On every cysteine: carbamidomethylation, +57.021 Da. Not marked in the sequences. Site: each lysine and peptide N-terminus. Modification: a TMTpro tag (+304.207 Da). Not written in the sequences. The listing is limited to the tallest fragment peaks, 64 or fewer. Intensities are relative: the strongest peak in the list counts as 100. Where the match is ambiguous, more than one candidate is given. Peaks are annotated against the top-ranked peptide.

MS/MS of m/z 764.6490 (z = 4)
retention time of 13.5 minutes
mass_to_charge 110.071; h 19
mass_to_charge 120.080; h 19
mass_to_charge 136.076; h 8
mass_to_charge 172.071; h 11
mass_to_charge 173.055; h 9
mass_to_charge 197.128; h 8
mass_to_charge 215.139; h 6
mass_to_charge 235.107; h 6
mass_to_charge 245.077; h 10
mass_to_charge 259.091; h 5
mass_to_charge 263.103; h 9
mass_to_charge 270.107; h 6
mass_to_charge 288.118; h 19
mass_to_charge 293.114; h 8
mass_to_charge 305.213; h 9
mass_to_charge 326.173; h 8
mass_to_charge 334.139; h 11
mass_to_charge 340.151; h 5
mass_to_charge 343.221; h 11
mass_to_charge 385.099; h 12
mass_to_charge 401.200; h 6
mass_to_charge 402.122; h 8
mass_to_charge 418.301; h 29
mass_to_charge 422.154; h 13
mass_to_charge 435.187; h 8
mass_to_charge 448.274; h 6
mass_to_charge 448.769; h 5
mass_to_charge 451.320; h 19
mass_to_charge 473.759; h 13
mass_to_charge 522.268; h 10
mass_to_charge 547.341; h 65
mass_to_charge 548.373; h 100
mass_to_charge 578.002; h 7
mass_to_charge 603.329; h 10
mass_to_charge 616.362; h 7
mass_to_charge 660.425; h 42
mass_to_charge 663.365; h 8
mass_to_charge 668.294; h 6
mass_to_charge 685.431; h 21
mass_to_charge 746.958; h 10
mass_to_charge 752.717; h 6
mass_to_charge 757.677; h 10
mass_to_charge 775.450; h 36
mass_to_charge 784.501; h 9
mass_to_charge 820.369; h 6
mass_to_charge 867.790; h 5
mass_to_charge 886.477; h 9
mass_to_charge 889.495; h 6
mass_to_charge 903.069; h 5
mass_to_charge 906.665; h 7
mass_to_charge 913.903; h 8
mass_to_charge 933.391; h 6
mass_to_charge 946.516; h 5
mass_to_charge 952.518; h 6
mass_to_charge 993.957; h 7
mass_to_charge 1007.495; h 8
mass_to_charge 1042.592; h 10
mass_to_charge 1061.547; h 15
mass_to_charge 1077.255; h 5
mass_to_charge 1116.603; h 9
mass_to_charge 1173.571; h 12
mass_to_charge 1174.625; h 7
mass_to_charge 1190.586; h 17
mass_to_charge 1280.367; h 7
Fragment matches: 110.071 is imm. H | 120.080 is imm. F | 136.076 is imm. Y | 172.071 is int(NG) | 173.055 is int(GD) | 197.128 is int(LT-H2O) | 215.139 is int(LT) | 235.107 is int(DF-CO) | 245.077 is int(DE) | 259.091 is int(EE) | 263.103 is int(DF) | 270.107 is int(TAD-H2O) | 288.118 is int(TAD) | 293.114 is int(YE) | 305.213 is tag ion | 334.139 is int(ADF) | 343.221 is y3++ | 401.200 is int(LTAD) | 418.301 is b1 | 422.154 is int(YEE) | 435.187 is int(TADF) | 448.274 is y5-H2O++ | 451.320 is y1 | 547.341 is b2 | 548.373 is y2 | 603.329 is y7++ | 660.425 is b3 | 685.431 is y3 | 775.450 is b4 | 784.501 is y4 | 889.495 is b5 | 946.516 is b6 | 1042.592 is y6 | 1061.547 is b7 | 1173.571 is b8-NH3 | 1190.586 is b8
Shortlist: {"IEIDNGDELTADFLYEEVHPK": "high"}
Formula: C125[13C]14H213N27[15N]4O45 | Monoisotopic mass: 3054.5683 Da | Backbone bonds with an ion: 14 of 20 | Source protein: Twinfilin-1 (TWF1, Q12792) | Position in protein: 295-315 | Species: Homo sapiens | Measured neutral mass: 3054.567 Da | Residues whose order the peaks leave open: L9-L14

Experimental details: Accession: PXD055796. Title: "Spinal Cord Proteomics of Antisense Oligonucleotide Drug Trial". Source organism: Homo sapiens. Sample details: run type: fraction series; material: spinal cord tissue; extract: high-pH reversed-phase peptide fraction; fraction: 56. Digestion was done with trypsin. MS instrument: Orbitrap Astral | fragmentation: HCD.